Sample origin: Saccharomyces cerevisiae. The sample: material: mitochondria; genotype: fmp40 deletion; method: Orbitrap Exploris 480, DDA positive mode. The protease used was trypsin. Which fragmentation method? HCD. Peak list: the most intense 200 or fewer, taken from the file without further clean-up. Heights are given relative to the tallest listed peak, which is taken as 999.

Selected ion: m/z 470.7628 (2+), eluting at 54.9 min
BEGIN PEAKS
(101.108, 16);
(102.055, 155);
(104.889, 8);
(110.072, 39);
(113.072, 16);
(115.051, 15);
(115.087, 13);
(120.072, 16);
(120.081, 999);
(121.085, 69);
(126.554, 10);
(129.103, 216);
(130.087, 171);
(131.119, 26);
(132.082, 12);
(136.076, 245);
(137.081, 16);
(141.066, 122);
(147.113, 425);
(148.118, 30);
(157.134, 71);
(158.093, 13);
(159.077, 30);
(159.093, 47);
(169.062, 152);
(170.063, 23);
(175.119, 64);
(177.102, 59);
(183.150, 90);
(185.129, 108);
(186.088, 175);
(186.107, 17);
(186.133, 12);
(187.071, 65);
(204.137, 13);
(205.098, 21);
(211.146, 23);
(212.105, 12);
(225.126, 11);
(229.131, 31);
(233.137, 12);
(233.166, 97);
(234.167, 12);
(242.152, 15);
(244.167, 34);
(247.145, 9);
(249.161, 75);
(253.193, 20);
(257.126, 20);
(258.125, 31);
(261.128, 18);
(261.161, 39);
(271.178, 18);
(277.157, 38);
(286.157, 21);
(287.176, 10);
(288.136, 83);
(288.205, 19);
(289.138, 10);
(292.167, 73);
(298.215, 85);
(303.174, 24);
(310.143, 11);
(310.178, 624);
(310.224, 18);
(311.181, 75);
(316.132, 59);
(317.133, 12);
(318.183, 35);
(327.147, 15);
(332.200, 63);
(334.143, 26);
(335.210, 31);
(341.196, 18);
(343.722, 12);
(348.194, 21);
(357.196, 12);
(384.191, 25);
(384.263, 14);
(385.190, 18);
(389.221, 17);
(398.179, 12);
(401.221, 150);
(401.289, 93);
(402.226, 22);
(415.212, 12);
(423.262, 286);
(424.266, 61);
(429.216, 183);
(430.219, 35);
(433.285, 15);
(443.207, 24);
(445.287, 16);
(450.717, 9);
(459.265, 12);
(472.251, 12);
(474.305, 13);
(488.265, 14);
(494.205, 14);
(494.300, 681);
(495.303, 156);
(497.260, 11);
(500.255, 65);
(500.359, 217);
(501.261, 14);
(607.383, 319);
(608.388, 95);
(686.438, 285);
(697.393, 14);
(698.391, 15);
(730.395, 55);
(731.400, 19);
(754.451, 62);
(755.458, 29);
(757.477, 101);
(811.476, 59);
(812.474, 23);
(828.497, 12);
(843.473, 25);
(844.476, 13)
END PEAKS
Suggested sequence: EGFLALYK
Estimated probability: 0.99
Elemental formula: C46H69N9O12
Theoretical neutral mass: 939.5066 Da
Precursor error: +4.8 ppm
Cleavages seen: 7 of 7
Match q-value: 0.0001
Source protein: Succinate/fumarate mitochondrial transporter (SFC1, P33303)
Protein's organism: Saccharomyces cerevisiae
Precursor neutral mass: 939.511 Da
Marked peaks: 101.108 = K immonium; 102.055 = a1; 120.081 = F immonium; 121.085 = F immonium+i; 129.103 = y1-H2O; 130.087 = y1-NH3; 136.076 = Y immonium; 137.081 = Y immonium+i; 147.113 = y1; 148.118 = y1+i; 157.134 = internal-LA-CO; 159.077 = a2; 169.062 = b2-H2O; 170.063 = b2-H2O+i; 177.102 = internal-GF-CO; 185.129 = internal-LA; 186.133 = internal-LA+i; 187.071 = b2; 205.098 = internal-GF; 233.166 = internal-FL-CO; 234.167 = internal-FL-CO+i; 249.161 = internal-LY-CO; 261.161 = internal-FL; 277.157 = internal-LY; 292.167 = y2-H2O; 298.215 = internal-LAL; 310.178 = y2; 311.181 = y2+i; 316.132 = b3-H2O; 317.133 = b3-H2O+i; 318.183 = internal-GFL; 332.200 = internal-FLA; 334.143 = b3; 348.194 = internal-ALY; 389.221 = internal-GFLA; 423.262 = y3; 424.266 = y3+i; 429.216 = b4-H2O; 430.219 = b4-H2O+i; 494.300 = y4; 495.303 = y4+i; 500.255 = b5-H2O; 501.261 = b5-H2O+i; 607.383 = y5; 608.388 = y5+i; 754.451 = y6; 755.458 = y6+i; 811.476 = y7; 812.474 = y7+i